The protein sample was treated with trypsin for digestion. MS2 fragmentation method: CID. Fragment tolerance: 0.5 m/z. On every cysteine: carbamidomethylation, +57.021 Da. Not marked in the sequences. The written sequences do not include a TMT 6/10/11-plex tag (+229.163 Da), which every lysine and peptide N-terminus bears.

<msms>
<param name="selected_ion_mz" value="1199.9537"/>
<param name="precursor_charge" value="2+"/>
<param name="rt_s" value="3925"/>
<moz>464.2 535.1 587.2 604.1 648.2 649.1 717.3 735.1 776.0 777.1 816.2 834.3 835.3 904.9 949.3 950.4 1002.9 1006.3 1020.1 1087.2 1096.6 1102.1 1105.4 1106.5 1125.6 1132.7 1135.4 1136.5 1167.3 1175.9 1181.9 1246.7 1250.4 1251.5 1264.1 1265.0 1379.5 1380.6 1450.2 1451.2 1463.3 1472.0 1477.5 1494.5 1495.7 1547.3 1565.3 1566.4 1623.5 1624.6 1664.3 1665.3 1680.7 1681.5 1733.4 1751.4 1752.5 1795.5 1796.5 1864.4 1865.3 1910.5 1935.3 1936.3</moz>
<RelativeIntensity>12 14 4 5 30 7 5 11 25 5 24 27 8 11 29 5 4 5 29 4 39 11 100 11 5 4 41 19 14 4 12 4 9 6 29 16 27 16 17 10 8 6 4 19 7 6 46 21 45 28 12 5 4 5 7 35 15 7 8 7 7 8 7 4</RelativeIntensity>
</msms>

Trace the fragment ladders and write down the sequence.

Since the precursor at m/z 1199.9537 has charge 2+, its neutral mass is 2397.893 Da.

Take water plus a proton (19.018) as the start and read the y series from the C-terminus:
y? 604.1: +585.1 = a stretch that the mass alone does not identify
y? 776.0: +171.9 = a mass that would fit A + T, or D + G
y? 904.9: +128.9 = E
y? 1020.1: +115.2 = D
y? 1264.1: +244.0 = a mass that would fit D + E, or F + P, or L/I + M, or M(+15.99) + P
y? 1450.2: +186.1 = a mass that would fit W, or A + D, or E + G, or S + V
y? 1565.3: +115.1 = D
y? 1664.3: +99.0 = V
y? 1751.4: +87.1 = S
y? 1864.4: +113.0 = L/I
y? 1935.3: +70.9 = A
Step from the last y ion to MH+: 463.6 = a mass that would fit A + Y, or F + S, or H + P, or M(+15.99) + S, after taking off the terminal +229.16

b ladder from the N-terminus, baseline proton = 1.007:
b2 464.2: +463.2 = a mass that would fit A + Y, or F + S, or H + P, or M(+15.99) + S, after taking off the terminal +229.16
b3 535.1: +70.9 = A
b4 648.2: +113.1 = L/I
b5 735.1: +86.9 = S
b6 834.3: +99.2 = V
b7 949.3: +115.0 = D
b8 1006.3: +57.0 = G
b9 1135.4: +129.1 = E
b10 1250.4: +115.0 = D
b11 1379.5: +129.1 = E
b12 1494.5: +115.0 = D
b13 1623.5: +129.0 = E
b14 1680.7: +57.2 = G
b15 1795.5: +114.8 = D
b16 1910.5: +115.0 = D
Spacing between the final b ion and MH+ minus water: 470.4 = a mass that would fit K(+229.16) + L/I

Partial sequence: <463.2>ALSVDGEDEDEGDD<470.4>. L is written for L/I.

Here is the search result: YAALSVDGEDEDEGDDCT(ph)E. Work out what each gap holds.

463.2: (tmt)-YA, 463.263 by calculation
470.4: C(cam)T(ph)E, 470.087 by calculation
Peptide mass: 2397.888 Da (calculated).

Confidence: confident
Peak labels:
y13 1565.3
b13 1623.5
b9 1135.4
y15 1751.4
b4 648.2
y8 1020.1
b7 949.3
y10 1264.1
b13 iso1 1624.6
b11 1379.5
b6 834.3
y6 776.0
b6-H2O 816.2
b12 1494.5
b9 iso1 1136.5
y12 1450.2
b11 iso1 1380.6
y10 iso1 1265.0
y15 iso1 1752.5
b3 535.1
b2 464.2
y14 1664.3
y7 904.9
b5 735.1
y12 iso1 1451.2
b10 1250.4
b15 iso1 1796.5
b6 iso1 835.3
b16 1910.5
b4 iso1 649.1
y16 1864.4
b12 iso1 1495.7
y15-H2O 1733.4
b15 1795.5
y17 1935.3
y16 iso1 1865.3
b10 iso1 1251.5
y13-H2O 1547.3
y4 604.1
b5-H2O 717.3
b7 iso1 950.4
y14 iso1 1665.3
b8 1006.3
y6 iso1 777.1
b12-NH3 1477.5
y17 iso1 1936.3
b14 1680.7